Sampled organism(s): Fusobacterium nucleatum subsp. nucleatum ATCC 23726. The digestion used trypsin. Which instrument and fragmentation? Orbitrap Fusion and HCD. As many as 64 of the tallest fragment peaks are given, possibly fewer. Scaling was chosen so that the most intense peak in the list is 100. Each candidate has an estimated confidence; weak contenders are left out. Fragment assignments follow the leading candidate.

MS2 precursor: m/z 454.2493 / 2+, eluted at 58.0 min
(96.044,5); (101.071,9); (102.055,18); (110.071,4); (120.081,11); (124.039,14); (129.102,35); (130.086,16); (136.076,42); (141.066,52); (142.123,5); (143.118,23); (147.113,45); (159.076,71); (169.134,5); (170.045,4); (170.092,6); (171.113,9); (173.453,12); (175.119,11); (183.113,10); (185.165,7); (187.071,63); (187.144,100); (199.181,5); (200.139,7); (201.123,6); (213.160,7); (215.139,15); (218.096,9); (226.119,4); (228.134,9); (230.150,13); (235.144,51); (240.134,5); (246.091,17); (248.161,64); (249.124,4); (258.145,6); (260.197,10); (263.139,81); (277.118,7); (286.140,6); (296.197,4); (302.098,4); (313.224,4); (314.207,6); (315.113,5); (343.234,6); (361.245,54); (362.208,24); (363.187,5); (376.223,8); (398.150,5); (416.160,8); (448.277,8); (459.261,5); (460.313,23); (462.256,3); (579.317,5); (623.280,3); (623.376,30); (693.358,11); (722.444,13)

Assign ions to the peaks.
147.113  y1 +K
260.197  y2 +L
361.245  y3 +T
448.277  y4 +S
579.317  y5 +M
693.358  y6 +N
215.139  b2 +TL
129.102  y1-H2O
130.086  y1-NH3
343.234  y3-H2O
187.144  a2

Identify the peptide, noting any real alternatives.
TLNMSTLK
ID confidence: 0.98
Probable second peptide in the scan: GEVYVLTK [z=2] - b2 187.071, y2 248.161, b3 286.140, y4 460.313, y5 623.376, y6 722.444